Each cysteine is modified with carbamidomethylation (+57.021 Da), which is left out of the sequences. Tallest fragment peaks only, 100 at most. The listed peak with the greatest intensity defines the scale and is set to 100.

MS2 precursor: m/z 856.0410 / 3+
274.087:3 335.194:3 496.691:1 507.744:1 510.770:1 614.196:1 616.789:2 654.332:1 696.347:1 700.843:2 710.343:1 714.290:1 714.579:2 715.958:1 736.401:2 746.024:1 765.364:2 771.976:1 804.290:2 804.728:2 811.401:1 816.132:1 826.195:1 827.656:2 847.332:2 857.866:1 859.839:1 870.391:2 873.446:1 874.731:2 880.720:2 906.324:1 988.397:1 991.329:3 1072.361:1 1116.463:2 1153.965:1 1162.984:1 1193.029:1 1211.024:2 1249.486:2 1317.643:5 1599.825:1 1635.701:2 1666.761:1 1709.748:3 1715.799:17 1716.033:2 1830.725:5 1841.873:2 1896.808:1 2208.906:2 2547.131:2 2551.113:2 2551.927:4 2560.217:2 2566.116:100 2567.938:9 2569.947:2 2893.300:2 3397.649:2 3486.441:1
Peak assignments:
y_3+: 335.19
b_12-H2O++: 700.84
b_6+: 736.40
y_15++: 847.33
b_7+: 873.45
y_9+: 988.40
b_19++: 1116.46
y_20-H2O++: 1153.97
y_20++: 1162.98
y_11+: 1249.49
b_11+: 1317.64
y_16+: 1830.73
p+: 2566.12
Likeliest peptide: LKDELHHSGWNTCSSCFGDSTK (0.90)
PTMs: only the fixed ones | Monoisotopic mass: 2565.1013 Da | Precursor error: -0.0 ppm | Share of listed intensity explained: 54% | Cleavages seen: 6 of 21 | Taxon: Homo sapiens | Stretches of unproven order: L1-K2, D3-H6, S8-N11, T12-C13, S14-D19, S20-K22

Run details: The sample material stems from Homo sapiens. Peptides were generated by digestion with trypsin. These spectra were measured on timsTOF Pro. Fragment m/z values are singly charged equivalents where a charge could be assigned, and as recorded otherwise.